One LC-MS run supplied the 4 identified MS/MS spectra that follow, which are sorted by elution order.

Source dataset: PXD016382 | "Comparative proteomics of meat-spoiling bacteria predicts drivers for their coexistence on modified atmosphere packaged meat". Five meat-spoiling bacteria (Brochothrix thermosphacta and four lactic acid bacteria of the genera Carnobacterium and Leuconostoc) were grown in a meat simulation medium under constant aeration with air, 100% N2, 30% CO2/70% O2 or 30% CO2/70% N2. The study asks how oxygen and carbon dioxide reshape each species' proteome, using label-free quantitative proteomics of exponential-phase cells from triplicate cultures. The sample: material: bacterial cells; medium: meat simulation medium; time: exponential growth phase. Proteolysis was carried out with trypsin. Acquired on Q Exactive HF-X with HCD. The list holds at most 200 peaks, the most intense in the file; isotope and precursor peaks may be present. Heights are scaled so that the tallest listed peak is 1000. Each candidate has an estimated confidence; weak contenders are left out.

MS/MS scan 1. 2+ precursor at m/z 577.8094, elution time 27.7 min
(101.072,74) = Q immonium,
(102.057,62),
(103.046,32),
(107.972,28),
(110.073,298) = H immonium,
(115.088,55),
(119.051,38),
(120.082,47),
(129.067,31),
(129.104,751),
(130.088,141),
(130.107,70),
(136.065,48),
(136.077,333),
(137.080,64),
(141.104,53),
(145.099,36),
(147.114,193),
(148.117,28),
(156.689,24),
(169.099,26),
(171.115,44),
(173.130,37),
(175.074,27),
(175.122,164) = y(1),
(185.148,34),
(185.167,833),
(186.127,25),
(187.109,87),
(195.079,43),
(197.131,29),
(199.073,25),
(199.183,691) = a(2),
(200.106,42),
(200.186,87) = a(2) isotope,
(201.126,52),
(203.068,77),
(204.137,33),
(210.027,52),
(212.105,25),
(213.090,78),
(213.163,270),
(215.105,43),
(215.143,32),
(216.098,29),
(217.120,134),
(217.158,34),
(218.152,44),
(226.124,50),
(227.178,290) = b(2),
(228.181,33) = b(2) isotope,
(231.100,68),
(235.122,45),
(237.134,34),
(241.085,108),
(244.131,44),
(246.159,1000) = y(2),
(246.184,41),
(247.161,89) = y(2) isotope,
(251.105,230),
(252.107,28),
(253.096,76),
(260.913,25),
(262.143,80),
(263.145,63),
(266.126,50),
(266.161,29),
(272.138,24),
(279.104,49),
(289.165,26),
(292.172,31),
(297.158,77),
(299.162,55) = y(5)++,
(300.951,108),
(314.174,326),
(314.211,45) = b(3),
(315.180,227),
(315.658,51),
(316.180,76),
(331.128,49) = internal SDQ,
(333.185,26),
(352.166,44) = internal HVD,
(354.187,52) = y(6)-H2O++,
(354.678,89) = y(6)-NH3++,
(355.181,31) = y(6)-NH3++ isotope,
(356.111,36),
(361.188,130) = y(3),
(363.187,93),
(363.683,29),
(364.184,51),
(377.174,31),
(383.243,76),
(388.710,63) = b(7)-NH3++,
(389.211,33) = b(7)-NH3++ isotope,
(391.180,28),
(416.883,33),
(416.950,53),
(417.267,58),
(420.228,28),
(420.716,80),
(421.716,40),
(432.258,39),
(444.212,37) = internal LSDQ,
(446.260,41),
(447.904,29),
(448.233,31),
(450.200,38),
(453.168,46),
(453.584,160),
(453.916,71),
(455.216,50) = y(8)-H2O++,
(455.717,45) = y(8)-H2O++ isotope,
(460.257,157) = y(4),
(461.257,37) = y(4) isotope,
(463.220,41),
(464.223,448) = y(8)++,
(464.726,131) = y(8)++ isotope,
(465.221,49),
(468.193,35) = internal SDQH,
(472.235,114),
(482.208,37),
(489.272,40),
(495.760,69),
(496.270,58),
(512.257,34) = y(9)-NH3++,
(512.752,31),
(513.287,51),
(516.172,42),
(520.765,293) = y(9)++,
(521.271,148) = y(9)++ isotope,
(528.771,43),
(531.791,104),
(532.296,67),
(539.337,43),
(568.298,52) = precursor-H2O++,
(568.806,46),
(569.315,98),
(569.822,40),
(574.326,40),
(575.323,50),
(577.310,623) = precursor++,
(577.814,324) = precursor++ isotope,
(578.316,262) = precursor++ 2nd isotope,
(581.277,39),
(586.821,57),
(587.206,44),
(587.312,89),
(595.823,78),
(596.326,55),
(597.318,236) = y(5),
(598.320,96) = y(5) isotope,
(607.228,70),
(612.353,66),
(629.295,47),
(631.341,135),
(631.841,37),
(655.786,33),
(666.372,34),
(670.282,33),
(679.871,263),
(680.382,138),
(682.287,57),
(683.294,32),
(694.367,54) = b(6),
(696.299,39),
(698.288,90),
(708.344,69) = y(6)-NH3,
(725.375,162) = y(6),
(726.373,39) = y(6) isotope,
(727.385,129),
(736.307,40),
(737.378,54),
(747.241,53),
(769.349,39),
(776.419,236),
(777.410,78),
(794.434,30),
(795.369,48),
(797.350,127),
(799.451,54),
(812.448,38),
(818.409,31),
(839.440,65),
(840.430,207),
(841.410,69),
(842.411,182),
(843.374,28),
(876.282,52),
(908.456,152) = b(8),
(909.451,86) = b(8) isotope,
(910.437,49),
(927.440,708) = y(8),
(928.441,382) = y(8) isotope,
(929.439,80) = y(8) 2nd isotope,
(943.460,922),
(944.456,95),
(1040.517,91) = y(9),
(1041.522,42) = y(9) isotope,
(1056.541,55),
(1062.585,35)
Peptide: ILSDQHVDAR picked at isotope +1 (prob. 99%)
Intensity explained: 40% | Bonds covered: 9 of 9 | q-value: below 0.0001 | Residues the ladder does not order: none

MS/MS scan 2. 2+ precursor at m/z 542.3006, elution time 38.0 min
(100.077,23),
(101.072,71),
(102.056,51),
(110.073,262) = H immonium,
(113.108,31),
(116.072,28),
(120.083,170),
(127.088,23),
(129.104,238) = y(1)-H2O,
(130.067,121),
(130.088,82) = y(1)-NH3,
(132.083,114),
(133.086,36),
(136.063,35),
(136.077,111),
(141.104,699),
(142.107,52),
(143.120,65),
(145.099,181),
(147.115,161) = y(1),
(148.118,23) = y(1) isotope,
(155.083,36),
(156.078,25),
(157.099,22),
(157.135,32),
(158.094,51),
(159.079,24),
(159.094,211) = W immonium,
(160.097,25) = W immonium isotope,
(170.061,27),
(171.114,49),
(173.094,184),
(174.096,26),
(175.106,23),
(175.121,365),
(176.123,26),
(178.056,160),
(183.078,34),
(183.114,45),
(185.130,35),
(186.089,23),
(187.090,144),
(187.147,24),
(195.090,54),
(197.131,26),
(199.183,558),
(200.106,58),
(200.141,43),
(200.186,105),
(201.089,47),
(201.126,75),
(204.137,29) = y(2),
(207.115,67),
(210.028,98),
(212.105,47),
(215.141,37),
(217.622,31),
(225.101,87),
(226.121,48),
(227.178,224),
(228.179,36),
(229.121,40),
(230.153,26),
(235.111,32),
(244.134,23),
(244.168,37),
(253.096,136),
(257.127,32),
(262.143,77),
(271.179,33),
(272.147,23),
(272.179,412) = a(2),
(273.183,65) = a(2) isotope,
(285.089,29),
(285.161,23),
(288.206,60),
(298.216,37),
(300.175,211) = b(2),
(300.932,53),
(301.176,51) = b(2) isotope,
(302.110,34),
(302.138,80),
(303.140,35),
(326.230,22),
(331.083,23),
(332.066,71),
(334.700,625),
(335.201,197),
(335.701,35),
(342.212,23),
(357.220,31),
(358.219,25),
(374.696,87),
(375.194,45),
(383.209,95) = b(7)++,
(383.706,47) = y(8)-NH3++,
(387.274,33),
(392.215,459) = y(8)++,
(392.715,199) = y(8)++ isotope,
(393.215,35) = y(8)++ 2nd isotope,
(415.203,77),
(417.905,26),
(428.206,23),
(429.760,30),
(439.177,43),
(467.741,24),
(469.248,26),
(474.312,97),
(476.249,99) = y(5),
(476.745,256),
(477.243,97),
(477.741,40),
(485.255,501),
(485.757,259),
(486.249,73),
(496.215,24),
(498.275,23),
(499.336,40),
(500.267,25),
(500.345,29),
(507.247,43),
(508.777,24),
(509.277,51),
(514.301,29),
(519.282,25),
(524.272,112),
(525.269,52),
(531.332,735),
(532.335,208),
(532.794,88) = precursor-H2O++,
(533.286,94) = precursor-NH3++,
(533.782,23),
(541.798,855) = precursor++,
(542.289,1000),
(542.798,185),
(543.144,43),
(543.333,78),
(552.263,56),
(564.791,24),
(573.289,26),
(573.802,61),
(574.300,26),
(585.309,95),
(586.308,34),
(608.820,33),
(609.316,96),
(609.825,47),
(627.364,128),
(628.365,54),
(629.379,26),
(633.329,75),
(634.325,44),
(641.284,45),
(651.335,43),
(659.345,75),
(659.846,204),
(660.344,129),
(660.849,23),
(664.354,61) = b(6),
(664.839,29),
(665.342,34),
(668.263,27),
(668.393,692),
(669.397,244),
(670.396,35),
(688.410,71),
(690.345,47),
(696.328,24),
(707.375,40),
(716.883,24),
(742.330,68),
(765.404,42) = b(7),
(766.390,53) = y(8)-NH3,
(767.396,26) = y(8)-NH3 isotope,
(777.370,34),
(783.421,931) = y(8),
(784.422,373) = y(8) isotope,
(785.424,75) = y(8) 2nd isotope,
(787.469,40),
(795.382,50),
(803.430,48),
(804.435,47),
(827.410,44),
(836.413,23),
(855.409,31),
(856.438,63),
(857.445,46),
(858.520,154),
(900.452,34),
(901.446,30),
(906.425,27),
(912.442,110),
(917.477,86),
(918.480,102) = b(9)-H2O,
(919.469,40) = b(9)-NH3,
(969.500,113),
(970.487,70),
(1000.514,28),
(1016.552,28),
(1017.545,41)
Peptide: WIHVAGTNGK picked at isotope +1 (prob. 90%)
Intensity explained: 27% | Bonds covered: 6 of 9 | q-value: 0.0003 | Residues the ladder does not order: W1-I2, H3-A5

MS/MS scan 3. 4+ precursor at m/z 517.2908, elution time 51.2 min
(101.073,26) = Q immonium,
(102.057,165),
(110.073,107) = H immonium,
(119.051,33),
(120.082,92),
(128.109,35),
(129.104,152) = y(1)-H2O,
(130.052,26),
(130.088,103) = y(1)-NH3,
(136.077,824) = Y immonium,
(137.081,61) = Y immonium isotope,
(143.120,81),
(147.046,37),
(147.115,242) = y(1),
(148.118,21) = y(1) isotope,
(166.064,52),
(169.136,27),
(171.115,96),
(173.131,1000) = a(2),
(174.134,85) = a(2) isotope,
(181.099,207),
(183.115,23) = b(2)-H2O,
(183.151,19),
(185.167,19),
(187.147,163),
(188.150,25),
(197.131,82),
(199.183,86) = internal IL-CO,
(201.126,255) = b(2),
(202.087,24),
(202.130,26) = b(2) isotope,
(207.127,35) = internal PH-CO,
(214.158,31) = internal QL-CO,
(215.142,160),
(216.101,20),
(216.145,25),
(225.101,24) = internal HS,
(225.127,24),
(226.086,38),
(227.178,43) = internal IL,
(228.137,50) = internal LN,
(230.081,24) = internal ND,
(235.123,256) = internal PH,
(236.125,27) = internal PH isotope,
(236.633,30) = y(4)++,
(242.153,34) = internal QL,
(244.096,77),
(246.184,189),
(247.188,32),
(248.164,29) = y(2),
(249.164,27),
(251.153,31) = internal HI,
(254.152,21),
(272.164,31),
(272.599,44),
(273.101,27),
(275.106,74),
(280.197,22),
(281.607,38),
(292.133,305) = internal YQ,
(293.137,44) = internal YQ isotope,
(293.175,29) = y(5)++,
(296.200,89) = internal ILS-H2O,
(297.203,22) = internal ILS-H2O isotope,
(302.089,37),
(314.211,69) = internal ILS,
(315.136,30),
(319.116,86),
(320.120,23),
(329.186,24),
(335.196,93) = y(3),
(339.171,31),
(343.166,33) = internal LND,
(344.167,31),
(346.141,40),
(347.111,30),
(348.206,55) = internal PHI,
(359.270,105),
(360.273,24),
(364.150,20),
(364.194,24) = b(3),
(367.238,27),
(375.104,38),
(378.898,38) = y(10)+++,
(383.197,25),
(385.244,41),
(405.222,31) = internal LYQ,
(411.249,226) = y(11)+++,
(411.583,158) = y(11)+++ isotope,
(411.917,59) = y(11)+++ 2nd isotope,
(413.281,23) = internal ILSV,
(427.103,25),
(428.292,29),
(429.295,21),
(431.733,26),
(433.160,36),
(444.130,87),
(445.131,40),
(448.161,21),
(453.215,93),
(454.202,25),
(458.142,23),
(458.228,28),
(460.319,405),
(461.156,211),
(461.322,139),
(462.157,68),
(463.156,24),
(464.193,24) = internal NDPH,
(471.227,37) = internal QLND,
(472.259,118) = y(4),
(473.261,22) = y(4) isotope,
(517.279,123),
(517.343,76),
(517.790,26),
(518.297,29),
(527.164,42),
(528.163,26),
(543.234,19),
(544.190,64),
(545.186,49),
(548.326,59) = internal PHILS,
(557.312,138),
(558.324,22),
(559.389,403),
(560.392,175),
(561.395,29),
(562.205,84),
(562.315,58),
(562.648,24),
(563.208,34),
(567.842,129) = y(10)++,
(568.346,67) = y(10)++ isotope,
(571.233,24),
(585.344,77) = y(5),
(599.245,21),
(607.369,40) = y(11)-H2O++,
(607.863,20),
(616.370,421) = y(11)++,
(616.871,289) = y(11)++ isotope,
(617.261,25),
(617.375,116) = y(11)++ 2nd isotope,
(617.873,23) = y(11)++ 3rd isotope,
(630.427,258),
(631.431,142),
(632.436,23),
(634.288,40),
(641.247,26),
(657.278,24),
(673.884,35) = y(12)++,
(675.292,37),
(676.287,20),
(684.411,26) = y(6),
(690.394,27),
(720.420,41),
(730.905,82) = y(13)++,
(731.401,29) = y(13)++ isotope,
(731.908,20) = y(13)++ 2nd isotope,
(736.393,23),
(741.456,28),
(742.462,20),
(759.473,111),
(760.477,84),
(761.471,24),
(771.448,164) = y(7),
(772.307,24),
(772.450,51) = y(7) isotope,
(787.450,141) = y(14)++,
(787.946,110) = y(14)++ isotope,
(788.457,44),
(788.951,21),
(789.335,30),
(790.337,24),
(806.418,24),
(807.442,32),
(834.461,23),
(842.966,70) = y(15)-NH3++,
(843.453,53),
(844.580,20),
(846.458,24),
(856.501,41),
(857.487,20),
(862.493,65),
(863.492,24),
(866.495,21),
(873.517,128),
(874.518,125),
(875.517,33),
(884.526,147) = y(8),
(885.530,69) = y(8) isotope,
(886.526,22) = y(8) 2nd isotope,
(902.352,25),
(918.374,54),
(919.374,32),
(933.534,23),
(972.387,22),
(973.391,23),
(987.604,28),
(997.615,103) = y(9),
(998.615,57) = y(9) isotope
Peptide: SLYQLNDPHILSVIHSTK picked at isotope +1 (prob. 99%)
Intensity explained: 50% | Bonds covered: 16 of 17 | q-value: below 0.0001 | Residues the ladder does not order: S1-L2

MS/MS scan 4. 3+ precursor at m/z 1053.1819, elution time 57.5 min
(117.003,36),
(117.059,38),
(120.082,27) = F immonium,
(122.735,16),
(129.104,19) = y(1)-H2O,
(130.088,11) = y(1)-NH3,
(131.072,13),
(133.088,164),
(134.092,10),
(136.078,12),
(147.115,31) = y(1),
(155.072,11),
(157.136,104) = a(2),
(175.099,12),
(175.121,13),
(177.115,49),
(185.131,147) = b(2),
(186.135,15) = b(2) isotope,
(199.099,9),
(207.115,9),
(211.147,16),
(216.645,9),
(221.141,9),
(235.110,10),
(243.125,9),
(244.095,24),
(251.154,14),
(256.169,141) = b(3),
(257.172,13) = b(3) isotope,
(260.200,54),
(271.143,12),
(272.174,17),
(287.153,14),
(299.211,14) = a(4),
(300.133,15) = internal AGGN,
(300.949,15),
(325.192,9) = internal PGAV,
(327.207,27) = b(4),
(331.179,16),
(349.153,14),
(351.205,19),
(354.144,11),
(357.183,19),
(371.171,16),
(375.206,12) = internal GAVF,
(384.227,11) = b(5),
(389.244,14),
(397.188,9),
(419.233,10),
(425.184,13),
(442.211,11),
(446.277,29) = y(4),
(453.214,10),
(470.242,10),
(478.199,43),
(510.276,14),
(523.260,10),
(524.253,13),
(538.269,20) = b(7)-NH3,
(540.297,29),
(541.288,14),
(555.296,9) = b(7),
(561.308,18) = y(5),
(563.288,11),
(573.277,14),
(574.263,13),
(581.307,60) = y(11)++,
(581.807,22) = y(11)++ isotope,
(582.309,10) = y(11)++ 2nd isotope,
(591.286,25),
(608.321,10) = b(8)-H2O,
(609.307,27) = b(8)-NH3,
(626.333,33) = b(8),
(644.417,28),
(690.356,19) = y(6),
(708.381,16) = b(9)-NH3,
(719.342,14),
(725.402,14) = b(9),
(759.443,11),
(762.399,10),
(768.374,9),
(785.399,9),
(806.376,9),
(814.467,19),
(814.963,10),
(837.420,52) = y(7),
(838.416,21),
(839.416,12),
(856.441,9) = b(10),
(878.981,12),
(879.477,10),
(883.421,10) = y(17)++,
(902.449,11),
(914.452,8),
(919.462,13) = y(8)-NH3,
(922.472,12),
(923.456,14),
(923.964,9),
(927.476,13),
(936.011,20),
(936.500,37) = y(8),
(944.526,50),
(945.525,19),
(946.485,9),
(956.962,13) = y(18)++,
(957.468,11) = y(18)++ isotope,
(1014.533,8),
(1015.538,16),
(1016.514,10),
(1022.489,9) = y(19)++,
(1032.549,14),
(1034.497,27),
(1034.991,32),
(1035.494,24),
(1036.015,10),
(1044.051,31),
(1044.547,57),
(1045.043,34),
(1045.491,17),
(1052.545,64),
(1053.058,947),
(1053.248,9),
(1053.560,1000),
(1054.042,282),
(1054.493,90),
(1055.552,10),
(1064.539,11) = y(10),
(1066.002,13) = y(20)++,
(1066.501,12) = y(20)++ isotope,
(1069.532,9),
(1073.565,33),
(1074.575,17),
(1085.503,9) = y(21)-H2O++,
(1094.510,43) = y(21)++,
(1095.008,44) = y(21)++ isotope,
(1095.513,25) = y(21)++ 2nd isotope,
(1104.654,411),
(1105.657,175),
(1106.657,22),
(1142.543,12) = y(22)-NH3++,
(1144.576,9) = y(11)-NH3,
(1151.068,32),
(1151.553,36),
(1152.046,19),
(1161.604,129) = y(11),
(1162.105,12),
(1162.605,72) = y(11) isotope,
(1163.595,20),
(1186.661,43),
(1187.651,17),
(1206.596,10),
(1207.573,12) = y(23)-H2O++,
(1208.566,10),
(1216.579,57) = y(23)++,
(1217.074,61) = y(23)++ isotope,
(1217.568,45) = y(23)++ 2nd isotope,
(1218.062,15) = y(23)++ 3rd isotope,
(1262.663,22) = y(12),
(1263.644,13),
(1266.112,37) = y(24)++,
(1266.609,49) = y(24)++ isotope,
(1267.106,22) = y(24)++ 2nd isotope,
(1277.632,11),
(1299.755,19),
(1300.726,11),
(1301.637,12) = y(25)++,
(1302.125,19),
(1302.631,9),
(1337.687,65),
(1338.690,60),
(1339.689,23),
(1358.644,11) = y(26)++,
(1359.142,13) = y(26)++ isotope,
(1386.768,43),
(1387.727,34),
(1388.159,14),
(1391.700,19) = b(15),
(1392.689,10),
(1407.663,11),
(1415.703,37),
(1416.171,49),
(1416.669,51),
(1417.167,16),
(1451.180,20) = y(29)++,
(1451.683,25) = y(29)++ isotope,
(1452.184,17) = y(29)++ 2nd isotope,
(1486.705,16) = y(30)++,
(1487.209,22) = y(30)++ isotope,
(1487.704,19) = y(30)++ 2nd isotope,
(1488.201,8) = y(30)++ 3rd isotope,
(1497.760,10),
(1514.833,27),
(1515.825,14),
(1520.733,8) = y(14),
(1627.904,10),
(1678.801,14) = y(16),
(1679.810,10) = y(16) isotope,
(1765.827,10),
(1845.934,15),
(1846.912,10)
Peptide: ALAAGGNAVMLGSMFSGTEETPGAVFEDNGKK picked at isotope +1 (prob. 99%)
Intensity explained: 26% | Bonds covered: 25 of 31 | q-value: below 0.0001 | Residues the ladder does not order: A1-L2, G17-T18, G23-A24, N29-K31